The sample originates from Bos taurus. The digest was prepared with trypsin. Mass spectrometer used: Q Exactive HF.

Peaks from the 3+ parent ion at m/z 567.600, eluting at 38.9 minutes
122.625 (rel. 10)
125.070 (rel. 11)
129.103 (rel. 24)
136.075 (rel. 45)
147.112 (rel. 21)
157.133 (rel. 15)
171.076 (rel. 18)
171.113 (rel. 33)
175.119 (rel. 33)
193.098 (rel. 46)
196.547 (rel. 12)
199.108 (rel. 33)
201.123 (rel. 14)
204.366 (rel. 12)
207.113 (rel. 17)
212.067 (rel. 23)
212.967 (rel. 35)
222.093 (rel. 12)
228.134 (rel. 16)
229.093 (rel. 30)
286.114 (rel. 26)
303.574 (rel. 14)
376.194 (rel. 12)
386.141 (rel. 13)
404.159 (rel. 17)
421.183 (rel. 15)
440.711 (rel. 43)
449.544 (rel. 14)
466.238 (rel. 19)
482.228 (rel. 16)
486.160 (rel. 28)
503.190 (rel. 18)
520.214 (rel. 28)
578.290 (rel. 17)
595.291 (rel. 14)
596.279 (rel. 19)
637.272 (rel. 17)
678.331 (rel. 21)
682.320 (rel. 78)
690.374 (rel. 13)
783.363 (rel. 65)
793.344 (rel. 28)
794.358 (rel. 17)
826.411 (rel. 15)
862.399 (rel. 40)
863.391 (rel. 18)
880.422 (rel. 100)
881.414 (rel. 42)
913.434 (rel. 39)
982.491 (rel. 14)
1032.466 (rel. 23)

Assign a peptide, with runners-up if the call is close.
NNGYAISTPTSEQYR
P(correct): 99%
Other contenders: -

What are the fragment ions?
y7 at 880.42; y5 at 682.32; y6 at 783.36; imm. Y at 136.08; y7^2 at 440.71; y7-H2O at 862.40; internal TP-CO at 171.11; internal TP at 199.11; y1 at 175.12; b2 at 229.09; b5 at 520.21; b3 at 286.11; b2-NH3 at 212.07; y3 at 466.24; b5-NH3 at 503.19; y7-NH3 at 863.39; y8-H2O^2 at 482.23; internal IS at 201.12